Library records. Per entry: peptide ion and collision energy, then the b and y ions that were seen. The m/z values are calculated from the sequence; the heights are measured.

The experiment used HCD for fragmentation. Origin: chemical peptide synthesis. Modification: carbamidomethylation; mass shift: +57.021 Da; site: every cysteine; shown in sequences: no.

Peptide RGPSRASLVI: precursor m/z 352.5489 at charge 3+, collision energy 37
825.469 (10) [b8]; 712.385 (15) [b7]; 625.353 (7) [b6]; 413.238 (17) [b8^2]; 398.215 (14) [b4]
356.696 (100) [b7^2]; 313.180 (12) [b6^2]; 277.662 (37) [b5^2]; 231.170 (3) [y2]; 132.102 (83) [y1]

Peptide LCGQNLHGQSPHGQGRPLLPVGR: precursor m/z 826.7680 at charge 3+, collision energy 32
1329.612 (1) [b12]; 1183.106 (2) [y22^2]; 1152.593 (1) [b22^2]; 1149.685 (1) [y11]; 1103.091 (16) [y21^2]
1074.580 (3) [y20^2]; 1026.021 (1) [b19^2]; 1010.551 (14) [y19^2]; 1008.468 (4) [b9]; 969.479 (1) [b18^2]
953.530 (17) [y18^2]; 896.987 (82) [y17^2]; 880.409 (3) [b8]; 864.411 (3) [b16^2]; 828.458 (100) [y16^2]
823.388 (12) [b7]; 799.947 (11) [y15^2]; 751.482 (15) [y7]; 735.918 (24) [y14^2]; 692.402 (26) [y13^2]
686.329 (6) [b6]; 643.876 (4) [y12^2]; 575.346 (10) [y11^2]; 573.245 (10) [b5]; 546.835 (2) [y10^2]
541.346 (2) [y5]; 482.806 (4) [y9^2]; 459.202 (4) [b4]; 454.295 (1) [y8^2]; 428.262 (8) [y4]
331.143 (4) [b3]; 274.122 (13) [b2]; 271.176 (1) [y5^2]; 232.140 (2) [y2]; 175.119 (9) [y1]

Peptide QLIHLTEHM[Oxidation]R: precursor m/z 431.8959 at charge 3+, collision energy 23
802.388 (12) [y6]; 689.304 (23) [y5]; 588.256 (18) [y4]; 583.311 (26) [y9^2]; 526.769 (100) [y8^2]
492.293 (5) [b4]; 470.227 (70) [y7^2]; 459.213 (22) [y3]; 401.697 (45) [y6^2]; 355.234 (2) [b3]
345.155 (15) [y5^2]; 322.154 (9) [y2]; 294.632 (2) [y4^2]; 242.150 (18) [b2]; 230.110 (12) [y3^2]
175.119 (4) [y1]

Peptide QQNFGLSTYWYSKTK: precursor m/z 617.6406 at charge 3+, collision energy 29
1333.679 (7) [y11]; 1276.657 (2) [y10]; 1163.573 (24) [y9]; 1076.541 (18) [y8]; 1039.484 (2) [b9]
975.493 (41) [y7]; 876.421 (5) [b8]; 861.928 (3) [y14^2]; 812.430 (100) [y6]; 797.899 (39) [y13^2]
775.373 (4) [b7]; 740.877 (29) [y12^2]; 688.341 (7) [b6]; 667.343 (89) [y11^2]; 638.832 (15) [y10^2]
626.351 (86) [y5]; 582.290 (52) [y9^2]; 575.257 (13) [b5]; 538.774 (15) [y8^2]; 518.236 (2) [b4]
488.250 (25) [y7^2]; 463.287 (41) [y4]; 406.719 (20) [y6^2]; 376.255 (8) [y3]; 371.167 (4) [b3]
313.679 (6) [y5^2]; 257.124 (10) [b2]; 248.160 (18) [y2]; 147.113 (16) [y1]

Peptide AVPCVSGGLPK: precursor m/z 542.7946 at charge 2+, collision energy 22
914.476 (8) [y9]; 841.424 (1) [b9]; 817.424 (1) [y8]; 671.318 (1) [b7]; 657.393 (1) [y7]
614.297 (1) [b6]; 558.325 (1) [y6]; 527.265 (1) [b5]; 507.276 (1) [y10^2]; 471.293 (1) [y5]
457.742 (100) [y9^2]; 428.196 (1) [b4]; 409.215 (1) [y8^2]; 357.250 (1) [y3]; 268.166 (1) [b3]
244.166 (1) [y2]; 171.113 (4) [b2]; 147.113 (1) [y1]

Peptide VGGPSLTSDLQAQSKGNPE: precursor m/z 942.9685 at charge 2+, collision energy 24
1640.824 (18) [b17]; 1574.766 (1) [y15]; 1526.781 (2) [b16]; 1487.734 (3) [y14]; 1469.759 (2) [b15]
1374.650 (19) [y13]; 1341.664 (1) [b14]; 1273.602 (13) [y12]; 1254.632 (5) [b13]; 1186.570 (5) [y11]
1126.574 (5) [b12]; 1071.543 (6) [y10]; 1055.537 (7) [b11]; 958.459 (10) [y9]; 927.478 (6) [b10]
893.434 (7) [y18^2]; 869.442 (6) [b18^2]; 864.924 (20) [y17^2]; 836.413 (14) [y16^2]; 830.400 (20) [y8]
820.916 (50) [b17^2]; 814.394 (8) [b9]; 763.894 (1) [b16^2]; 759.363 (10) [y7]; 744.370 (1) [y14^2]
735.383 (1) [b15^2]; 699.367 (2) [b8]; 631.305 (18) [y6]; 612.335 (5) [b7]; 544.273 (7) [y5]
511.287 (15) [b6]; 416.178 (3) [y4]; 398.203 (3) [b5]; 359.156 (4) [y3]; 311.171 (1) [b4]
245.113 (100) [y2]; 214.119 (1) [b3]; 157.097 (1) [b2]; 148.060 (1) [y1]

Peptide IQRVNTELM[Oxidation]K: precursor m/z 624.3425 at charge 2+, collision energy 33
1101.572 (17) [b9]; 954.537 (66) [b8]; 841.453 (100) [b7]; 712.410 (6) [b6]; 611.362 (6) [b5]
477.772 (5) [b8^2]; 421.230 (23) [b7^2]; 407.232 (14) [y3]; 294.148 (28) [y2]; 242.150 (4) [b2]
147.113 (29) [y1]

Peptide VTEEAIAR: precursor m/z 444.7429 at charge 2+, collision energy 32
789.410 (63) [y7]; 688.362 (100) [y6]; 559.320 (65) [y5]; 459.209 (1) [b4]; 430.277 (43) [y4]
395.209 (2) [y7^2]; 359.240 (15) [y3]; 330.166 (1) [b3]; 246.156 (19) [y2]; 215.642 (1) [y4^2]
201.123 (24) [b2]; 175.119 (18) [y1]

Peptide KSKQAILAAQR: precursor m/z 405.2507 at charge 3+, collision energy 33
870.516 (4) [y8]; 742.457 (5) [y7]; 671.420 (7) [y6]; 656.409 (14) [b6]; 558.336 (96) [y5]
543.325 (15) [b5]; 472.288 (3) [b4]; 445.252 (100) [y4]; 374.215 (34) [y3]; 344.229 (3) [b3]
328.708 (2) [b6^2]; 303.178 (9) [y2]; 272.166 (2) [b5^2]; 223.130 (1) [y4^2]; 216.134 (6) [b2]
175.119 (41) [y1]

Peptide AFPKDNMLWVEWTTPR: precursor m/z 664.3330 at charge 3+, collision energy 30
1331.645 (4) [b11]; 1103.534 (20) [b9]; 1074.537 (40) [y8]; 917.455 (43) [b8]; 888.457 (59) [y7]
886.943 (6) [y14^2]; 804.371 (28) [b7]; 789.389 (100) [y6]; 673.330 (5) [b6]; 660.346 (86) [y5]
552.271 (12) [b9^2]; 474.267 (42) [y4]; 373.219 (26) [y3]; 330.677 (3) [y5^2]; 272.172 (22) [y2]
219.113 (21) [b2]; 175.119 (11) [y1]

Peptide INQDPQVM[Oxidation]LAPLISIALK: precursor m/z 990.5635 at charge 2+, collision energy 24
1752.993 (1) [y16]; 1720.930 (1) [b16]; 1649.893 (1) [b15]; 1624.934 (5) [y15]; 1536.809 (1) [b14]
1509.907 (22) [y14]; 1449.777 (3) [b13]; 1412.854 (2) [y13]; 1336.693 (1) [b12]; 1284.796 (8) [y12]
1223.609 (1) [b11]; 1185.728 (26) [y11]; 1126.556 (13) [b10]; 1055.519 (7) [b9]; 1038.692 (13) [y10]
942.435 (6) [b8]; 934.021 (5) [y17^2]; 925.608 (21) [y9]; 877.000 (10) [y16^2]; 854.571 (36) [y8]
812.971 (8) [y15^2]; 795.400 (18) [b7]; 757.518 (1) [y7]; 755.457 (100) [y14^2]; 706.931 (1) [y13^2]
696.331 (6) [b6]; 644.434 (4) [y6]; 642.902 (1) [y12^2]; 568.273 (3) [b5]; 531.350 (15) [y5]
471.220 (28) [b4]; 444.318 (3) [y4]; 356.193 (6) [b3]; 331.234 (8) [y3]; 260.197 (3) [y2]
228.134 (8) [b2]; 147.113 (2) [y1]

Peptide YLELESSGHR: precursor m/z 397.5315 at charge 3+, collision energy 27
914.433 (7) [y8]; 785.390 (38) [y7]; 672.306 (81) [y6]; 648.324 (1) [b5]; 543.263 (100) [y5]
519.281 (4) [b4]; 514.262 (16) [y9^2]; 457.720 (20) [y8^2]; 456.231 (42) [y4]; 406.197 (13) [b3]
393.199 (25) [y7^2]; 369.199 (33) [y3]; 336.657 (10) [y6^2]; 312.178 (10) [y2]; 277.155 (26) [b2]
272.135 (17) [y5^2]; 228.619 (7) [y4^2]; 185.103 (3) [y3^2]; 175.119 (18) [y1]; 156.593 (2) [y2^2]

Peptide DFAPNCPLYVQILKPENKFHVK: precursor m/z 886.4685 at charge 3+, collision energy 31
1579.932 (4) [y13]; 1480.863 (7) [y12]; 1352.805 (6) [y11]; 1239.721 (11) [y10]; 1126.637 (16) [y9]
1114.106 (10) [y18^2]; 1057.085 (16) [y17^2]; 998.542 (65) [y8]; 977.070 (46) [y16^2]; 928.543 (4) [y15^2]
901.489 (3) [y7]; 878.958 (6) [b15^2]; 872.001 (8) [y14^2]; 790.470 (9) [y13^2]; 772.446 (4) [y6]
740.935 (7) [y12^2]; 705.266 (4) [b6]; 563.822 (7) [y9^2]; 530.309 (8) [y4]; 499.775 (6) [y8^2]
383.240 (13) [y3]; 334.140 (22) [b3]; 263.103 (100) [b2]; 246.181 (6) [y2]; 147.113 (7) [y1]

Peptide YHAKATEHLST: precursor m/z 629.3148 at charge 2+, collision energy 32
1094.559 (1) [y10]; 1051.532 (2) [b9]; 957.500 (39) [y9]; 938.448 (17) [b8]; 886.463 (14) [y8]
801.389 (6) [b7]; 758.368 (7) [y7]; 687.331 (3) [y6]; 672.346 (2) [b6]; 586.283 (2) [y5]
571.299 (3) [b5]; 569.786 (27) [b10^2]; 547.783 (22) [y10^2]; 526.270 (47) [b9^2]; 500.262 (3) [b4]
479.254 (2) [y9^2]; 469.728 (50) [b8^2]; 457.241 (8) [y4]; 372.167 (26) [b3]; 320.182 (2) [y3]
301.130 (100) [b2]; 207.098 (4) [y2]; 120.066 (2) [y1]